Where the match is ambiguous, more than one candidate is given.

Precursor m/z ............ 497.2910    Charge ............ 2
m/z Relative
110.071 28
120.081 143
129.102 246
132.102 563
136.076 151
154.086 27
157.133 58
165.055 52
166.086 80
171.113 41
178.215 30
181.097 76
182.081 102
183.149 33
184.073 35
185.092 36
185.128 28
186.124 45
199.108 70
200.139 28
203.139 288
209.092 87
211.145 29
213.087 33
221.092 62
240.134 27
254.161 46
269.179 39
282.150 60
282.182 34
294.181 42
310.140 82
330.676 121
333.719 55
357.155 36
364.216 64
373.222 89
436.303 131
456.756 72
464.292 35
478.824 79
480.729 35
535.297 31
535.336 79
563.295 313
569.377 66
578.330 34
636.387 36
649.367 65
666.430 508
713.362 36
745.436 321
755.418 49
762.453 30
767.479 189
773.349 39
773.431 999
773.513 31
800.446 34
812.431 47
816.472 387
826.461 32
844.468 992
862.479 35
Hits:
- EPTPRPLAL, very high, 99%
Modified residues: none | Monoisotopic mass: 992.5655 Da | Precursor mass error: +2.0 ppm | Intensity explained: 60% | Cleavages seen: 5 of 8 | Order taken from the database: E1-P2, R5-L7
Explained peaks:
ion	m/z
y1	132.10
internal PL-CO	183.15
y2-H2O	185.13
a2	199.11
y2	203.14
b2-H2O	209.09
internal PL	211.15
internal PR	254.16
b5-H2O++	282.15
internal PLA	282.18
b3-H2O	310.14
b6-H2O++	330.68
y6++	333.72
internal PRPLA	535.34
b5-H2O	563.30
y5	569.38
y6	666.43
y7	767.48
b7-H2O	773.43
b8-H2O	844.47
b8	862.48

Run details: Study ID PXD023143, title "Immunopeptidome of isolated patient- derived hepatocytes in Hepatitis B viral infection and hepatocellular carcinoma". The sample was taken from Homo sapiens. Experimental condition: extract: HLA-I bound peptides (immunoprecipitation). The peptides under study were measured in the absence of a protease digestion step. Recorded with HCD fragmentation (instrument: Orbitrap Fusion Lumos).